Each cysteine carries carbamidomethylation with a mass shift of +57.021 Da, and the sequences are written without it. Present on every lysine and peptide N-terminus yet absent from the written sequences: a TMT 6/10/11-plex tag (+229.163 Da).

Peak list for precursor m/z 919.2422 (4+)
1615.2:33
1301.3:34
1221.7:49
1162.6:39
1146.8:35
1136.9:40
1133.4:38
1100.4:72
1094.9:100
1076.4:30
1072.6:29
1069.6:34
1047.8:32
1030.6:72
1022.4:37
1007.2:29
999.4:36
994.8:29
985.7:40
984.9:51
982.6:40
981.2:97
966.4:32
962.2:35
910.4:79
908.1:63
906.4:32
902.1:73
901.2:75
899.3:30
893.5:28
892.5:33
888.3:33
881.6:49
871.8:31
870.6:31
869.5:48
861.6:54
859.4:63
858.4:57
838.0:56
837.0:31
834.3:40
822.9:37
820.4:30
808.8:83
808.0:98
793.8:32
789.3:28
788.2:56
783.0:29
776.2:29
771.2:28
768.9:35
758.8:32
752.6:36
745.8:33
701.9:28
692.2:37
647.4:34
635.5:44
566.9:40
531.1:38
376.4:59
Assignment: LM[+15.9949]DALGLLTNDLVFQAGSGGTSLTSM[+15.9949]TALSAK [tentative]
Peak assignments:
1615.2:33 none
1301.3:34 none
1221.7:49 none
1162.6:39 none
1146.8:35 none
1136.9:40 y21++
1133.4:38 none
1100.4:72 none
1094.9:100 none
1076.4:30 none
1072.6:29 b8
1069.6:34 none
1047.8:32 none
1030.6:72 y19++
1022.4:37 none
1007.2:29 none
999.4:36 none
994.8:29 none
985.7:40 none
984.9:51 none
982.6:40 none
981.2:97 b16++
966.4:32 y7
962.2:35 none
910.4:79 none
908.1:63 none
906.4:32 none
902.1:73 none
901.2:75 none
899.3:30 none
893.5:28 none
892.5:33 none
888.3:33 none
881.6:49 none
871.8:31 none
870.6:31 none
869.5:48 none
861.6:54 none
859.4:63 none
858.4:57 none
838.0:56 none
837.0:31 none
834.3:40 none
822.9:37 none
820.4:30 none
808.8:83 none
808.0:98 none
793.8:32 none
789.3:28 none
788.2:56 none
783.0:29 none
776.2:29 none
771.2:28 b5-H2O
768.9:35 none
758.8:32 none
752.6:36 none
745.8:33 none
701.9:28 b11++
692.2:37 none
647.4:34 y4
635.5:44 none
566.9:40 none
531.1:38 none
376.4:59 y1

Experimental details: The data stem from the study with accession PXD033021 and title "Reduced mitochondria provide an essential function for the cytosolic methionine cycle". Sample source (organism): Paratrimastix pyriformis. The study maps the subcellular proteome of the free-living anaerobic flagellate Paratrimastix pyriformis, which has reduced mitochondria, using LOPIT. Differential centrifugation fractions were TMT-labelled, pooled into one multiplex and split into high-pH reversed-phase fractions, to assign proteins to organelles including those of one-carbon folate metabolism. Experimental condition: material: cells; tmt channels: differential centrifugation subcellular fractions (LOPIT). The proteins were cleaved with trypsin. How were the spectra acquired? On Orbitrap Fusion, using CID. MS2 resolution: low (0.5 m/z tolerance).